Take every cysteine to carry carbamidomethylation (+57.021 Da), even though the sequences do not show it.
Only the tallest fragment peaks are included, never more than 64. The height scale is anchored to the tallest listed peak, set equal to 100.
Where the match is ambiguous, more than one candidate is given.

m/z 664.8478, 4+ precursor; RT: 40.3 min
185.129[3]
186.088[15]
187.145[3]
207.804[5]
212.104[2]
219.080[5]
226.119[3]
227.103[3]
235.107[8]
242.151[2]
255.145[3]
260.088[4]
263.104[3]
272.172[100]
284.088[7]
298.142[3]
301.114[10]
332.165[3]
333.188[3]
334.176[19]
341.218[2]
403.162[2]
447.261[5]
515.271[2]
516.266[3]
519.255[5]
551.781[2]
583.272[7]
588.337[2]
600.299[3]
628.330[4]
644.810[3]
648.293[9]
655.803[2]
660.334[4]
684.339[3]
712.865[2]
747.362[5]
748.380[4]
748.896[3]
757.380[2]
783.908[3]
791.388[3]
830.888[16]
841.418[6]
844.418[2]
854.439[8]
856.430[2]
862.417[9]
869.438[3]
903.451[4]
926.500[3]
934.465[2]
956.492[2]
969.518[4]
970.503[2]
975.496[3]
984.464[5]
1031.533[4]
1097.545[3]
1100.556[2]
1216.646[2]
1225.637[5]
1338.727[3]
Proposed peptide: GQDFSGDIQVIKIDGKTPEAVADPR
Probability: 90%
Mods: none | Chemical formula: C115H186N32O40 | Calculated monoisotopic mass: 2655.3504 Da | Explained intensity: 50% | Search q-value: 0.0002 | Observed mass: 2655.362 Da
Identified fragments: y(2) at 272.172 | y(6) at 628.330 | y(7) at 757.380 | y(8) at 854.439 | y(14)++ at 748.896 | b(2) at 186.088 | b(3) at 301.114 | y(2)-NH3 at 255.145 | b(3)-NH3 at 284.088 | prec-H2O++++ at 660.334 | internal-PE at 227.103 | internal-FS at 235.107 | internal-IQ at 242.151 | internal-SGD at 260.088 | internal-DF at 263.104 | internal-PEA at 298.142 | internal-IQV at 341.218 | internal-PEAVAD at 583.272

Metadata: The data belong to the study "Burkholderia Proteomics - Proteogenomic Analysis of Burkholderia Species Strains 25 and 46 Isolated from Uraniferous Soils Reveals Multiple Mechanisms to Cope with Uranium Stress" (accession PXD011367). Organism: Burkholderia sp. H5.7(2011). enzyme=trypsin. Spectrometer: Q Exactive.